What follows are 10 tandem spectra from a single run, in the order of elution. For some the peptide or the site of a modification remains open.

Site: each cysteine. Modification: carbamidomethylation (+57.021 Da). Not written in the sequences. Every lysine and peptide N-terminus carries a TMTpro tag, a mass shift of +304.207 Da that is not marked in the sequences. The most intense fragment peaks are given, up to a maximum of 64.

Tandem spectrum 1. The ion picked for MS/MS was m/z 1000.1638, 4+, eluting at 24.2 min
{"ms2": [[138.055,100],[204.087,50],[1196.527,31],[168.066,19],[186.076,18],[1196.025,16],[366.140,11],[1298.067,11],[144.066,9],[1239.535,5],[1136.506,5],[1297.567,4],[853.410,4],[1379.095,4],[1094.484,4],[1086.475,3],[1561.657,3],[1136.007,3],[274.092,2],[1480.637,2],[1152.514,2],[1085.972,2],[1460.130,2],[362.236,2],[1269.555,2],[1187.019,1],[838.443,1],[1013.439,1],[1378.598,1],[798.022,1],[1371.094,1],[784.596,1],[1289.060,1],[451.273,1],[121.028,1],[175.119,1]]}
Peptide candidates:
* GPNCSEPECPGNCHLR, glycosylated (about 1810 Da of glycan, composition uncertain) [90%]
Fragment assignments:
ox HexNAc fragment 138.055
ox HexNAc fragment 144.066
ox HexNAc-2H2O 168.066
y1 175.119
ox HexNAc-H2O 186.076
ox HexNAc 204.087
b1 362.236
ox HexHexNAc 366.140
y7 853.410
y8 1013.439
Y0^2 1094.484
Y1^2 1196.025
Y1^2 M+1 1196.527
y10 1239.535
Y2^2 1297.567
Y2^2 M+1 1298.067
Y3^2 1378.598
Y3^2 M+1 1379.095

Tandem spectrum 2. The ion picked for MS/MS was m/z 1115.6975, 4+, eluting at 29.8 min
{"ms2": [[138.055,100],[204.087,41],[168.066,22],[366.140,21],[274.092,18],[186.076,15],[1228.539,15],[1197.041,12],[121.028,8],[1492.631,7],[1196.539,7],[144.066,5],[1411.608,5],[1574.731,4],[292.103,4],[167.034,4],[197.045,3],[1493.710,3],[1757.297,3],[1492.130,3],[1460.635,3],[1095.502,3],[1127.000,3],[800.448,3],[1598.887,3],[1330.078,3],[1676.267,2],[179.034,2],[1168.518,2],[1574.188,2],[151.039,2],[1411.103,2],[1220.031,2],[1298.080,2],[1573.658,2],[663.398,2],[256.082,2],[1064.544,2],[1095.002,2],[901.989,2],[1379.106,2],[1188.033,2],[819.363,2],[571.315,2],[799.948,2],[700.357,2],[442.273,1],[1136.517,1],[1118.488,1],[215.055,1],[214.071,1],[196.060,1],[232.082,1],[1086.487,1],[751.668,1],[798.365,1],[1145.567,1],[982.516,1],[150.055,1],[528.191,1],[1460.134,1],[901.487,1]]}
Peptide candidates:
* HEEGHM[+15.9949]LN[+2204.7724]CTCFGQGR with an M+2 precursor [90%]
Theoretical neutral mass: 4456.7570 Da; Matched intensity: 73%; Species: Homo sapiens
Fragment assignments:
ox HexNAc fragment 138.055
ox HexNAc fragment 144.066
ox HexNAc-2H2O 168.066
ox HexNAc-H2O 186.076
ox HexNAc 204.087
ox NeuAc-H2O 274.092
ox NeuAc 292.103
ox HexHexNAc 366.140
b1 442.273
ox Hex2HexNAc 528.191
b2 571.315
b3 700.357
Y0^3 751.668
Y1^3 819.363
Y0^2 1127.000
Y1^2 1228.539
Y2^2 1330.078
Y3^2 1411.103
b9-NH3 1411.608
Y4^2 1492.130
Y4^2 M+1 1492.631

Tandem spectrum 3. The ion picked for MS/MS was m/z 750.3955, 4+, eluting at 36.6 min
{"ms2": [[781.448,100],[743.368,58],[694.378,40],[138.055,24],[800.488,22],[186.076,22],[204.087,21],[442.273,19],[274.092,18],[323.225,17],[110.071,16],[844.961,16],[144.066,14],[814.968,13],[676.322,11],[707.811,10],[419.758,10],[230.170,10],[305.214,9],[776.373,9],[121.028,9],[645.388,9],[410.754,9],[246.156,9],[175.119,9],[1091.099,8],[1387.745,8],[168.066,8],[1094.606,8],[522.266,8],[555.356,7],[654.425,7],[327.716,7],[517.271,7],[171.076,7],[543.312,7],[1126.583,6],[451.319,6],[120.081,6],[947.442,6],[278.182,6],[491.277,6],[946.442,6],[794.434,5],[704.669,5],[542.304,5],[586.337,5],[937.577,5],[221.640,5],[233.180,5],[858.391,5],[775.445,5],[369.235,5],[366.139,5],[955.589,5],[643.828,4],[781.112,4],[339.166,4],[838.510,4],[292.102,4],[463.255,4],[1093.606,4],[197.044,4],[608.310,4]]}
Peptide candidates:
* HLVTTVPKDPEAAEAR and O-linked sugar of composition HexNAc1Hex1NeuAc1 (+656.228 Da), position not fixed by the fragments [90%]
Fragment assignments:
H immonium 110.071
ox HexNAc fragment 138.055
ox HexNAc fragment 144.066
ox HexNAc-2H2O 168.066
y1 175.119
ox HexNAc-H2O 186.076
ox HexNAc 204.087
b1^2 221.640
y2 246.156
ox NeuAc-H2O 274.092
b2^2 278.182
ox NeuAc 292.102
cleaved tag 305.214
b3^2 327.716
ox HexHexNAc 366.139
b4-H2O^2 369.235
b5-H2O^2 419.758
b1 442.273
y10^3 463.255
y5 517.271
b2 555.356
Y0^4 586.337
internal PKD 645.388
b3 654.425
y10^2 694.378
y7 743.368
Y0^3 781.448
y12^2 794.434
b9^2 800.488
b5-H2O 838.510
y13^2 844.961
y8 858.391
b6-H2O 937.577
b6 955.589
y10 1387.745

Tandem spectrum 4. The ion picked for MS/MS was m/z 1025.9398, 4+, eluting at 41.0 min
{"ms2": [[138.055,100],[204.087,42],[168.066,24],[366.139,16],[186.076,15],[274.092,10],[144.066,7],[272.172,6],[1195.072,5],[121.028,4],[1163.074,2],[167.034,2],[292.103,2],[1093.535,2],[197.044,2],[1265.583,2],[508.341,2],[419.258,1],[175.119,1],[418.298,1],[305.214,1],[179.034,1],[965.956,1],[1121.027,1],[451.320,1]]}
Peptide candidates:
* ISEEN[+1913.6770]ETTCYM[+15.9949]GK with an M+1 precursor [90%]
Theoretical neutral mass: 4098.7298 Da; Matched intensity: 90%; Species: Homo sapiens
Fragment assignments:
ox HexNAc fragment 138.055
ox HexNAc fragment 144.066
ox HexNAc-2H2O 168.066
ox HexNAc-H2O 186.076
ox HexNAc 204.087
ox NeuAc-H2O 274.092
ox NeuAc 292.103
cleaved tag 305.214
ox HexHexNAc 366.139
b1 418.298
y1 451.320
y2 508.341
Y0^2 1093.535
Y1^2 1195.072

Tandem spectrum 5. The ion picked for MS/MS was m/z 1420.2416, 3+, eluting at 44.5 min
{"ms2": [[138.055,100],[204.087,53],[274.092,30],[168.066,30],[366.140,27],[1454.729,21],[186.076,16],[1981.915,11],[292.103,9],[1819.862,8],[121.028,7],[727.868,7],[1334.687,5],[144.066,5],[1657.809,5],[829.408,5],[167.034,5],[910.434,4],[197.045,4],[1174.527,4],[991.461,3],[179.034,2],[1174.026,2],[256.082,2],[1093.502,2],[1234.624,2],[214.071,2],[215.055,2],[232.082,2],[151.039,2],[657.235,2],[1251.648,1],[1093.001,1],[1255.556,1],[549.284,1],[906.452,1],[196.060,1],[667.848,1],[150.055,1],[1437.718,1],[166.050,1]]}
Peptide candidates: no reliable match

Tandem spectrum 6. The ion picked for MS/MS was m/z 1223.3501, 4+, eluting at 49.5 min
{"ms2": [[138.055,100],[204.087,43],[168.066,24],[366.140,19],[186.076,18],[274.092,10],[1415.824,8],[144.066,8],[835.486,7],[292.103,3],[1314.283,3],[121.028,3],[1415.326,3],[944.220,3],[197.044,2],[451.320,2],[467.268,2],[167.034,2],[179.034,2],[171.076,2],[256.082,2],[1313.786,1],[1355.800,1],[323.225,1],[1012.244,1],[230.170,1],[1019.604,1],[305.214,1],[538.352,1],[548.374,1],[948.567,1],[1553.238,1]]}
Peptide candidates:
* TQLAKNETLALPAESK with an N-glycan of about 2264 Da, composition not settled [90%]
Fragment assignments:
ox HexNAc fragment 138.055
ox HexNAc fragment 144.066
ox HexNAc-2H2O 168.066
ox HexNAc-H2O 186.076
ox HexNAc 204.087
cleaved tag 305.214
ox HexHexNAc 366.140
y1 451.320
y2 538.352
y5 835.486
y6 948.567
y7 1019.604
Y0^2 1313.786
Y0^2 M+1 1314.283
Y1^2 1415.326
Y1^2 M+1 1415.824

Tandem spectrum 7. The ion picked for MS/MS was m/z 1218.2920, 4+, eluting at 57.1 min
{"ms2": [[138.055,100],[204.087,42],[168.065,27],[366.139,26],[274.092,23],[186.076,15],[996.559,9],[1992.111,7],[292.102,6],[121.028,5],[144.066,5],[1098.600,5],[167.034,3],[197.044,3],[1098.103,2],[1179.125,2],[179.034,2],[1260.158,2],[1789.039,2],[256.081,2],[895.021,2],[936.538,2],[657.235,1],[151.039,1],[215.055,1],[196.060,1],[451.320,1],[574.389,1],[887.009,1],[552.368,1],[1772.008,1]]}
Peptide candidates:
* VGLVAYSNETK plus an N-glycan near 3081 Da; its composition is open [90%]
Fragment assignments:
ox HexNAc fragment 138.055
ox HexNAc fragment 144.066
ox HexNAc-2H2O 168.065
ox HexNAc-H2O 186.076
ox HexNAc 204.087
ox NeuAc-H2O 274.092
ox NeuAc 292.102
ox HexHexNAc 366.139
y1 451.320
y2 552.368
b3 574.389
ox HexHexNAcNeuAc 657.235
Y0^2 895.021
Y1^2 996.559
Y2^2 1098.103
Y2^2 M+1 1098.600
Y3^2 1179.125
Y4^2 1260.158
Y0 1789.039
Y1 1992.111

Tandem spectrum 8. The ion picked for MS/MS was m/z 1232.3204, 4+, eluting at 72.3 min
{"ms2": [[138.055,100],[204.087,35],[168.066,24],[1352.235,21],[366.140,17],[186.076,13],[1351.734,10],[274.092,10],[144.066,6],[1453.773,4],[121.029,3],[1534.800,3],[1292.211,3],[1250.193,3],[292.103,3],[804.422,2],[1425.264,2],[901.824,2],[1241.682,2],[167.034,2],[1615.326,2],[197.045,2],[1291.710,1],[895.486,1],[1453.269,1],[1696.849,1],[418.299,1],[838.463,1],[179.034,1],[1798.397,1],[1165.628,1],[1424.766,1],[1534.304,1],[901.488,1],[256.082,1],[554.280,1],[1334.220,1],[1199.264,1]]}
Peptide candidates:
* LGSFEGLVN[+2424.8671]LTFIHLQHNR with an M+2 precursor [90%]
Theoretical neutral mass: 4923.2390 Da; Matched intensity: 93%; Species: Homo sapiens
Fragment assignments:
ox HexNAc fragment 138.055
ox HexNAc fragment 144.066
ox HexNAc-2H2O 168.066
ox HexNAc-H2O 186.076
ox HexNAc 204.087
ox NeuAc-H2O 274.092
ox NeuAc 292.103
ox HexHexNAc 366.140
b1 418.299
y4 554.280
y6 804.422
b5 838.463
b6 895.486
Y1^3 901.488
Y1^3 M+1 901.824
y9 1165.628
Y0^2 1250.193
Y1^2 1351.734
Y1^2 M+1 1352.235
Y1+Fuc^2 1424.766
Y1+Fuc^2 M+1 1425.264
Y2^2 1453.269
Y2^2 M+1 1453.773
Y3^2 1534.304
Y3^2 M+1 1534.800
Y4^2 1615.326

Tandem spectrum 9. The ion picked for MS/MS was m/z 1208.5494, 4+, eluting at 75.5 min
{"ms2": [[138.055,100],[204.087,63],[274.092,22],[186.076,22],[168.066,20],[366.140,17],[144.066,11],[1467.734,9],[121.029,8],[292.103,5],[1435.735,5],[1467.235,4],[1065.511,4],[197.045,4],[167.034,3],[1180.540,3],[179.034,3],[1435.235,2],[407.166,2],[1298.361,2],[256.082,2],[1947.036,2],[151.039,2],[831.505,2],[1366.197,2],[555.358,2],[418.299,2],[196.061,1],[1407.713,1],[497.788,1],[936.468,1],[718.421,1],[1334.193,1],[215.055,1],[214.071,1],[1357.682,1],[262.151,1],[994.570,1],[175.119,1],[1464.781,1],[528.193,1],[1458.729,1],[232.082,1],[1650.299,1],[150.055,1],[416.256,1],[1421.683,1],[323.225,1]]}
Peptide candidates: not identified

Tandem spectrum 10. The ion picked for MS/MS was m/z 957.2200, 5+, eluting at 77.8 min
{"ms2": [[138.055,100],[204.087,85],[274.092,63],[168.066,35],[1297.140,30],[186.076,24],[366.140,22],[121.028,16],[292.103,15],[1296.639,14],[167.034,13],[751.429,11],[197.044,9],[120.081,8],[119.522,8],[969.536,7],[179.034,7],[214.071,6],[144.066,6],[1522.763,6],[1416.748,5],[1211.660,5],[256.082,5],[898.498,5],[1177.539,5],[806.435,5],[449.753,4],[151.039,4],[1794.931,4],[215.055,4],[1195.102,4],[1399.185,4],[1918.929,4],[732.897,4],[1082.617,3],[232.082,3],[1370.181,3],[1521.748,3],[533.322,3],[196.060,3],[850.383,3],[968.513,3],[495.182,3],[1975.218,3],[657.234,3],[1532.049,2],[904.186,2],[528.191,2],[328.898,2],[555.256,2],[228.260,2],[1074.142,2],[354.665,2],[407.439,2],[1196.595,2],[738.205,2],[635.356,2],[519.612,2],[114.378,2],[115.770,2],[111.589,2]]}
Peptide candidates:
* LDAFFALEGFPTEPNSSSR carrying about 2393 Da of N-glycan of unsettled composition [90%]
Fragment assignments:
F immonium 120.081
ox HexNAc fragment 138.055
ox HexNAc fragment 144.066
ox HexNAc-2H2O 168.066
ox HexNAc-H2O 186.076
ox HexNAc 204.087
ox NeuAc-H2O 274.092
ox NeuAc 292.103
ox HexHexNAc 366.140
ox Hex2HexNAc 528.191
b2 533.322
ox HexHexNAcNeuAc 657.234
b4 751.429
b5 898.498
b6 969.536
b7 1082.617
Y0^2 1195.102
b8 1211.660
Y1^2 1296.639
Y1^2 M+1 1297.140

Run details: The biological material was derived from Homo sapiens. Glycoproteomic profiling of human aortic valve leaflets to study extracellular matrix and proteoglycan (hyalectan) remodeling in calcific aortic valve disease. Control valves from transplant donors were compared with noncalcified and calcified regions of diseased valves, multiplexed by TMTpro labelling with a pooled reference channel. Recorded for this sample: material: aortic valve leaflet; extract: guanidine HCl extract, glycopeptide enriched (HILIC-Z); multiplexed groups: control valve, noncalcified and calcified regions of diseased valve, pooled reference. The protease used was trypsin. Instrument used: Orbitrap Ascend. Fragmentation used: HCD.